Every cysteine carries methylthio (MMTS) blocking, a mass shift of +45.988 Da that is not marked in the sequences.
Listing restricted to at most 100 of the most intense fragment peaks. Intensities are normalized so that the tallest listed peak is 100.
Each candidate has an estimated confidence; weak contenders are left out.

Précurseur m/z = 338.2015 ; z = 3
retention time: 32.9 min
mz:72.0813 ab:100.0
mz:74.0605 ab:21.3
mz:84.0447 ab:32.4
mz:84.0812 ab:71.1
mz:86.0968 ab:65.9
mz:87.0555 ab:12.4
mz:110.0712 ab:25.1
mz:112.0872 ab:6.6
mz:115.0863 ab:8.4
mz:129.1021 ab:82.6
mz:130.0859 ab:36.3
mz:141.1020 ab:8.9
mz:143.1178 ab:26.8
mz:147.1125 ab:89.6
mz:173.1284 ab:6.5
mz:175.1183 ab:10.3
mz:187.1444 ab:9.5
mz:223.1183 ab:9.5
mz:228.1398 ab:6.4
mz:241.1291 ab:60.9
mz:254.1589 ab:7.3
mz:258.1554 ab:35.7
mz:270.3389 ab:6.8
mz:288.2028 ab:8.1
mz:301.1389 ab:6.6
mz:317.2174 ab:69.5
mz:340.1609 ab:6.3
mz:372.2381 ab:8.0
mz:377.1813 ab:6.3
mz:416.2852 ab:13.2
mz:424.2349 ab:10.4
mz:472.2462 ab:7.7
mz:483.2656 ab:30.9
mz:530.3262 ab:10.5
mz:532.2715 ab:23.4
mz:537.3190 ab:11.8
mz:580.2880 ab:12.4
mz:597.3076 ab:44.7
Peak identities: 147.11 (y1); 74.06 (y1^2+); 317.22 (y3); 416.29 (y4); 530.33 (y5); 258.16 (b2); 483.27 (b4); 597.31 (b5); 129.10 (y1-H2O); 130.09 (y1-NH3); 241.13 (b2-NH3); 254.16 (int RP); 340.16 (int PQN); 72.08 (immonium V); 84.04 (immonium Q-NH3); 84.08 (immonium K-NH3); 86.10 (immonium L/I); 87.06 (immonium N); 112.09 (immonium R-NH3)
Interpretation: TRPQNVGIK
Chance of being right: 0.99
Close rivals: none in contention
Chemical formula: C43H77N15O13 | Calculated monoisotopic mass: 1011.5825 Da | Precursor mass error: +0.1 ppm | Share of listed intensity explained: 79% | Bond coverage: 5 of 8 | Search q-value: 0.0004 | Measured neutral mass: 1011.583 Da

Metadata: Derived from Saccharomyces cerevisiae. The study tests an affinity resin built from a high-affinity ubiquitin-binding domain (OtUBD) for enriching ubiquitylated proteins from budding yeast lysates. One experiment compares OtUBD resin with a control resin under native and denaturing lysis. A second compares OtUBD-enriched ubiquitylomes of wild-type yeast with E3 ligase deletion strains (bre1Δ, pib1Δ) by label-free quantitation. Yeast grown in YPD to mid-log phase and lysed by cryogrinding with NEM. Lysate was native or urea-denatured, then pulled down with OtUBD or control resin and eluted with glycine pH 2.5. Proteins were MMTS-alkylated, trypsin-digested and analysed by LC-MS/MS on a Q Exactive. Sample conditions: material: whole cell lysate, affinity pulldown eluate; medium: YPD; time: mid-exponential phase. enzyme=trypsin. Data acquired on Q Exactive.